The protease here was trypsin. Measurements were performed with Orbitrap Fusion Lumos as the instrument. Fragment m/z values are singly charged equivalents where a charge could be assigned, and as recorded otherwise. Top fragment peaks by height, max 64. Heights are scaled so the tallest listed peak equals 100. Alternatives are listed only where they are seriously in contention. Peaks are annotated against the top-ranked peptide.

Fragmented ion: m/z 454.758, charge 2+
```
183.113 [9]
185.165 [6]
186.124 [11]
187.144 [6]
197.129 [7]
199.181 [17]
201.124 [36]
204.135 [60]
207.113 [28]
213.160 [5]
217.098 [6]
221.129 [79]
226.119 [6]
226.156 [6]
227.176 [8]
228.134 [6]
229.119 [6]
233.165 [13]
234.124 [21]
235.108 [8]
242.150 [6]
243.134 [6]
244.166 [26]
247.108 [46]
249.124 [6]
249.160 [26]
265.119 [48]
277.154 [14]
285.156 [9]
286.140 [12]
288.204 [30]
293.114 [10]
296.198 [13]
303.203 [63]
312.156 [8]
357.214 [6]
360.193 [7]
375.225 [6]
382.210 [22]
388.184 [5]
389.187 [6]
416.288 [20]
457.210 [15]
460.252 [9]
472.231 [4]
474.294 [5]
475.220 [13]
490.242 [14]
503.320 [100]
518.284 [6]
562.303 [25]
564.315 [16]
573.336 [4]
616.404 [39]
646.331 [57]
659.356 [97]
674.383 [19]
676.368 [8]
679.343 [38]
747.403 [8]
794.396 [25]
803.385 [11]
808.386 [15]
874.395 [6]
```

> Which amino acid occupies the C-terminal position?
Lysine (K).

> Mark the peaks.
y2-H2O	186.124
y2	204.135
a2	265.119
b2	293.114
y3	303.203
internal SIVG	357.214
b3-H2O	388.184
y4	416.288
b4-H2O	475.220
y5	503.320
y6	616.404

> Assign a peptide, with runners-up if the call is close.
1. EYISIVGK [99%]

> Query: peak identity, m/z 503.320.
Assignment for m/z 503.320: y5, i.e. the last 5 residues (SIVGK), charge 1+.

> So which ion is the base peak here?
m/z 503.320 is labelled y5, which refers to the last 5 residues (SIVGK), charge 1+.

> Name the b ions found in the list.
b2.

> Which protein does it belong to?
Phosphoribosylformylglycinamidine synthase (ADE6, P38972), residues 998 to 1005.